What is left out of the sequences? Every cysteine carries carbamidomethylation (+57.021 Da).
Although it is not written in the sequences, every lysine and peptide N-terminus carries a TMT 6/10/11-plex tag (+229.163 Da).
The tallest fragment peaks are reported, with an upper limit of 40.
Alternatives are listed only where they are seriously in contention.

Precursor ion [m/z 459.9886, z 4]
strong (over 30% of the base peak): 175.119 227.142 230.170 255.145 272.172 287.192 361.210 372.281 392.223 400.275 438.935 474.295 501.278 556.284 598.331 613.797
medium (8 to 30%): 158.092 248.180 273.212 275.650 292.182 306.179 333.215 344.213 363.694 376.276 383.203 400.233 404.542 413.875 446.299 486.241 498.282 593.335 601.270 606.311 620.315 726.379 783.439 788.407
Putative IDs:
1. MLHDNRNEPTQPR | 99%
Modifications: only the fixed ones
Formula: C73[13C]4H126N25[15N]O24S
Monoisotopic mass: 1835.9264 Da
Protein: PDZ and LIM domain protein 3 (PDLIM3, Q53GG5)
Measured neutral mass: 1835.925 Da
Fragment ions: 158.092 [y1-NH3] | 175.119 [y1] | 230.170 [intact tag] | 255.145 [y2-NH3] | 272.172 [y2] | 306.179 [b3^2+] | 333.215 [a1] | 361.210 [b1] | 363.694 [b4^2+] | 383.203 [y3-NH3] | 400.233 [y3] | 413.875 [b8^3+] | 446.299 [a2] | 474.295 [b2] | 501.278 [y4] | 556.284 [y9^2+] | 598.331 [y5] | 613.797 [y10^2+] | 620.315 [b8^2+] | 726.379 [b4]

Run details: Material from Homo sapiens was analysed. Experimental condition: material: lung tissue; clinical group: never-smoker lung adenocarcinoma without EGFR or ALK alteration; extract: tryptic peptides, high-pH reversed-phase fraction, global proteome; fraction: 12. The digest was prepared with trypsin. MS instrument: Q Exactive | fragmentation: HCD.